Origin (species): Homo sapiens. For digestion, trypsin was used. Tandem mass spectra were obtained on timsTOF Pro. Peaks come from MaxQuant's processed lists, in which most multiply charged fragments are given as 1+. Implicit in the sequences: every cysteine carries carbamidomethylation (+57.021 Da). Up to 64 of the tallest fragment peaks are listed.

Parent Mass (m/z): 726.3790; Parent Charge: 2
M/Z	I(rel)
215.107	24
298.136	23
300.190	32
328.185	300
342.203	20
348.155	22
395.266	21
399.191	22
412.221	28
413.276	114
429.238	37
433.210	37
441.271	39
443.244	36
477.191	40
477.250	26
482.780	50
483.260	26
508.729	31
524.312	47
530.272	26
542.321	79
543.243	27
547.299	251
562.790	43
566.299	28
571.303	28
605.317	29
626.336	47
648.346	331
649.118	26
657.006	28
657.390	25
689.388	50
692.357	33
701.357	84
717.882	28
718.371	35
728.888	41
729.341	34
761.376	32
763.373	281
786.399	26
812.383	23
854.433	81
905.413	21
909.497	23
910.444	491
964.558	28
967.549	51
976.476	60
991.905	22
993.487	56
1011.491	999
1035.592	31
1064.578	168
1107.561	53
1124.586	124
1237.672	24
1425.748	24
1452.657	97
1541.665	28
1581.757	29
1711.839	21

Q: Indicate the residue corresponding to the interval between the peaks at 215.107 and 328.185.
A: The interval measures 113.078 and matches leucine or isoleucine (L/I), residue mass 113.084.

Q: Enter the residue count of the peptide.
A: 13 residues long.

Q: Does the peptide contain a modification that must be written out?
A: No reportable modification.

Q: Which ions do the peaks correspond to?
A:
y5	547.30
y6	648.35
y7	763.37
y8	910.44
y9	1011.49
y10	1124.59
y10++	562.79
y11	1237.67
b2	215.11
b3	328.19
b4	441.27
b5	542.32
b6	689.39
y5-NH3	530.27
y9-H2O	993.49
y10-NH3	1107.56
b5-H2O	524.31
b7-H2O	786.40
a3	300.19
a4	413.28
internal-DLI	342.20

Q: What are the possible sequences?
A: VDLITFDTPFAGR
Conf.: high, 99%

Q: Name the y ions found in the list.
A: y5, y6, y7, y8, y9, y10 and y11.